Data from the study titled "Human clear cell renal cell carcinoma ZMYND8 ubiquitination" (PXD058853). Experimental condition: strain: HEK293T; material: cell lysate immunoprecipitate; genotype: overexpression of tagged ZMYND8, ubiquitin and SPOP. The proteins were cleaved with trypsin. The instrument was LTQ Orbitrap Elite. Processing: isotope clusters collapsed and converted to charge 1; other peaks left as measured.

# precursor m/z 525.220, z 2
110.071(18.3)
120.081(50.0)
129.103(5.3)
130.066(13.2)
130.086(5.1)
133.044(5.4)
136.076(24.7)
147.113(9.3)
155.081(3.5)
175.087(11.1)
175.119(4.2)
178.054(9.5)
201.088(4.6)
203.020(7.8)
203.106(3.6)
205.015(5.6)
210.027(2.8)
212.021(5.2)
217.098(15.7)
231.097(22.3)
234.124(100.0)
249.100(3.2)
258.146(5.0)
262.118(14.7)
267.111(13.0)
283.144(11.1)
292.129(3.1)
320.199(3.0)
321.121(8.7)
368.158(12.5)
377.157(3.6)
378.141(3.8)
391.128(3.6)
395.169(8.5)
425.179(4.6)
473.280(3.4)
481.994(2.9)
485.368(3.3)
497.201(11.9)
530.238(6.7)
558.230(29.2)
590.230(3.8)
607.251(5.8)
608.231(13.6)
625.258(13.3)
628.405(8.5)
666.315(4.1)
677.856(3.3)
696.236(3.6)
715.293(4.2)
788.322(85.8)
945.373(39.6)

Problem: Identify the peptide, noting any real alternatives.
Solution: NFYQEHPD, almost certain

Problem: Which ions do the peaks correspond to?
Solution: immonium H at 110.07, immonium F at 120.08, immonium Y at 136.08, y2 at 231.10, a2 at 234.12, y4(2+) at 249.10, b2 at 262.12, internal EH at 267.11, internal YQ at 292.13, y3 at 368.16, internal QEH-H2O at 377.16, internal QEH at 395.17, b3 at 425.18, y4 at 497.20, internal YQEH at 558.23, y5-H2O at 607.25, y5-NH3 at 608.23, y5 at 625.26, y6 at 788.32

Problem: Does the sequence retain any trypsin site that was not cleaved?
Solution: It has none.

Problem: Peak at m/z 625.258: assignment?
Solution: You are looking at y5 at m/z 625.258, which corresponds to the last 5 residues (QEHPD), charge 1+.